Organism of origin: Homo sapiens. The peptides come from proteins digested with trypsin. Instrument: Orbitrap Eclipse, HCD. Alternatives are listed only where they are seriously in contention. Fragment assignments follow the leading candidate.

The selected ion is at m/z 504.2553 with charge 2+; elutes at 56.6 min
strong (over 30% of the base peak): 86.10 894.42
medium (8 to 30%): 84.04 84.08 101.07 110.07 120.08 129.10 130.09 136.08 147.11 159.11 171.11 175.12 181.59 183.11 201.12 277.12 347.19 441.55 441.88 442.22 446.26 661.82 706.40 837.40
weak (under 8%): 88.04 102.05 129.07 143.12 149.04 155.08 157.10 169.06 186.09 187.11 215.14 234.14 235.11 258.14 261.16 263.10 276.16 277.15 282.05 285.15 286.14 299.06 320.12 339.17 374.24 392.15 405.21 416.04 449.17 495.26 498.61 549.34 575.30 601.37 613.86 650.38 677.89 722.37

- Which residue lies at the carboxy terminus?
  K, lysine.

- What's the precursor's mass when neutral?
  Taking the proton mass 1.00728 off the m/z and then multiplying by 2 gives 1006.496 Da.

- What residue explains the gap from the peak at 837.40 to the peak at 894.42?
  A gap of 57.02 fits glycine (G), residue mass 57.02.

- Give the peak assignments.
  immonium E-H2O 84.04, immonium K-NH3 84.08, immonium L/I 86.10, immonium D 88.04, immonium E 102.05, immonium F 120.08, y1-H2O 129.10, y1-NH3 130.09, a2 143.12, y1 147.11, b2 171.11, DF-CO internal 235.11, a3 258.14, DF internal 263.10, y2 276.16, FE internal 277.12, b3 286.14, GDF internal 320.12, y3 347.19, DFE internal 392.15, y4 446.26, GDFE internal 449.17, y5 575.30, y6 722.37, y7 837.40, y8 894.42

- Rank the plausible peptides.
  IGDFEVAEK
Probability correct: 0.99

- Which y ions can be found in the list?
  y1, y2, y3, y4, y5, y6, y7 and y8.